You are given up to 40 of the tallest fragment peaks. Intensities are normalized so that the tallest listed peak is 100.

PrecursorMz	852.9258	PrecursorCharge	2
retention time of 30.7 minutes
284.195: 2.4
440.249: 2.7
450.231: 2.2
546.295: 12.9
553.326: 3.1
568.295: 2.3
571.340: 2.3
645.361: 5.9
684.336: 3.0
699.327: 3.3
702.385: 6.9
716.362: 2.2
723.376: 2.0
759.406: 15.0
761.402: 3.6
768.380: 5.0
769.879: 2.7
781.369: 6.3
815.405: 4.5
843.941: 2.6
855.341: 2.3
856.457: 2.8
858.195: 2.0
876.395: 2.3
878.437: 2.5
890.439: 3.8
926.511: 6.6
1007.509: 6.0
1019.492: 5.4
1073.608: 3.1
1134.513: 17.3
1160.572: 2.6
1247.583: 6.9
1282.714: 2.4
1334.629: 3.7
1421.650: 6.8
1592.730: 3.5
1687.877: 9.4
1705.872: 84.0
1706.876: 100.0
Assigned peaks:
m/z 546.295: y5
m/z 645.361: y6
m/z 702.385: y7
m/z 759.406: y8
m/z 890.439: y9
m/z 1019.492: y10
m/z 1134.513: y11
m/z 1247.583: y12
m/z 1334.629: y13
m/z 1421.650: y14
m/z 284.195: b3
m/z 571.340: b6
m/z 815.405: b8
m/z 440.249: b5-H2O
m/z 553.326: b6-H2O
Plausible peptides:
1) AVLSSLDEMGGVGQSVR 99%
Formula: C70H121N21O26S
Mass error: -8.3 ppm
Bonds covered: 10 of 16
Measured neutral mass: 1703.837 Da
Order not fixed by the main ion series: A1-L3, G13-R17

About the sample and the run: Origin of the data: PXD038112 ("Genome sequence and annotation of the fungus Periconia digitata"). This sample is of Periconia digitata origin. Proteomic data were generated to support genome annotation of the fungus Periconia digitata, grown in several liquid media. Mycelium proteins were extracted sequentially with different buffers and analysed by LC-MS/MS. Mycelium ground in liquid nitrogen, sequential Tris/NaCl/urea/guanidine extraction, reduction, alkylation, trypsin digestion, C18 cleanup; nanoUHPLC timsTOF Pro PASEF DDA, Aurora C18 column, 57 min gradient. Sample conditions: strain: Y3 (CNCM I-4278); material: mycelium. The enzyme used for digestion was trypsin. Instrument | timsTOF Pro.